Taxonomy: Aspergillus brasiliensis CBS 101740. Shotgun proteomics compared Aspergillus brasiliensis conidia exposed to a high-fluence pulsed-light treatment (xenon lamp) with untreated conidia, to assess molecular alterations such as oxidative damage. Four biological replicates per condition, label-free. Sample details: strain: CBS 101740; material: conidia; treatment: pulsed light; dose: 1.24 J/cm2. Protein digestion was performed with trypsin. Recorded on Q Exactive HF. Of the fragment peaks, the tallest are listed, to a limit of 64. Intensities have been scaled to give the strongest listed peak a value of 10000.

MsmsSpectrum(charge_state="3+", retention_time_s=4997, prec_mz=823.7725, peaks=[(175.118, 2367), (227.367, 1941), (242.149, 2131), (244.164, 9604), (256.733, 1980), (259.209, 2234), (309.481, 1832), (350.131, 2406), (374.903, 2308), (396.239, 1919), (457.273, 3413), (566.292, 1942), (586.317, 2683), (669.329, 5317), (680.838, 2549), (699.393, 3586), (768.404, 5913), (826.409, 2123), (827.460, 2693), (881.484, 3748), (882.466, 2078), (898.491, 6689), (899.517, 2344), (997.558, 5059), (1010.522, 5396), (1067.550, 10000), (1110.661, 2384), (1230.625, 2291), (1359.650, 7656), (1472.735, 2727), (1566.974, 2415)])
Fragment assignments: 244.164 [y2 +PK], 457.273 [y4 +NV], 586.317 [y5 +E], 699.393 [y6 +I], 827.460 [y7 +Q], 898.491 [y8 +A], 997.558 [y9 +V], 1110.661 [y10 +I], 669.329 [b6], 768.404 [b7 +V], 881.484 [b8 +L], 1010.522 [b9 +E], 1067.550 [b10 +G], 1230.625 [b11 +Y], 1359.650 [b12 +E], 1472.735 [b13 +I], 242.149 [QI internal], 350.131 [EGY internal]
Matches:
  HVVFGEVLEGYEIVAQIENVPK 99%
Modifications: none
Bonds covered: 14 of 21
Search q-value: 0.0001